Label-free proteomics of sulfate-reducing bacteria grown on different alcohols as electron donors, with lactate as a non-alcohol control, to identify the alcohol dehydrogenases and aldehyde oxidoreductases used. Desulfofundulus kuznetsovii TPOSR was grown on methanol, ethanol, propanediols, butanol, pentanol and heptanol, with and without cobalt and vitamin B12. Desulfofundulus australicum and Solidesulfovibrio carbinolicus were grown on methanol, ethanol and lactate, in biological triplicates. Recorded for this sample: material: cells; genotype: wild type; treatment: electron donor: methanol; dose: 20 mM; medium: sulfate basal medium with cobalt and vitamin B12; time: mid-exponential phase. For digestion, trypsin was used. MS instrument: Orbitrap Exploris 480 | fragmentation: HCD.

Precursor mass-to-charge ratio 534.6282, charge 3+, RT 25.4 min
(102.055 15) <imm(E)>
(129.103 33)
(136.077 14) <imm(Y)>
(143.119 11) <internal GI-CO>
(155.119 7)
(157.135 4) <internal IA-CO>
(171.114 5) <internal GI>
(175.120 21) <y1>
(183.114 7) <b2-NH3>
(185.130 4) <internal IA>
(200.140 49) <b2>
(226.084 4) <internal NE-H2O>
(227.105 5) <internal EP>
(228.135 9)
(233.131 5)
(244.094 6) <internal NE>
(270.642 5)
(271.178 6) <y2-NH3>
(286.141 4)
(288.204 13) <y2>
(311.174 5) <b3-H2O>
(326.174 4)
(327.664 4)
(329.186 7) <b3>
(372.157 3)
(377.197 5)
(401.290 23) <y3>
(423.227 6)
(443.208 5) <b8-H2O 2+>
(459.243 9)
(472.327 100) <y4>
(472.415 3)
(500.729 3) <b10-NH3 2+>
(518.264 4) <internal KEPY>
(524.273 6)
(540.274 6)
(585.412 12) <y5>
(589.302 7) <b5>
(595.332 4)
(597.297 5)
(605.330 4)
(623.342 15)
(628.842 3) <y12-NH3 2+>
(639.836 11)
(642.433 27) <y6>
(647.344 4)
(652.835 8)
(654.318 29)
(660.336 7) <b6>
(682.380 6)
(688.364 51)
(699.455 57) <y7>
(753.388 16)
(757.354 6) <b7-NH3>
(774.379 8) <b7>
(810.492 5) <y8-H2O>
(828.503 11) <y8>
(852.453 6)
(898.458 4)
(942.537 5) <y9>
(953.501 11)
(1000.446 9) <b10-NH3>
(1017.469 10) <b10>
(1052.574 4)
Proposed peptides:
1) AKEPYANEGGIAILR	near certain
Modifications: none
Chemical formula: C71H116N20O22
Calculated monoisotopic mass: 1600.8573 Da
Precursor error: +3.4 ppm
Intensity explained: 63%
Precursor neutral mass: 1600.863 Da
Order not fixed by the main ion series: A1-K2, P4-Y5
Probable second peptide in the scan: NLPPEVTVVGGPMHR, 3+, precursor 534.96. Ions: b2 228.135, y4 540.274, y5 597.297, y6 654.318, y7 753.388, y8 852.453, y9 953.501, y10 1052.574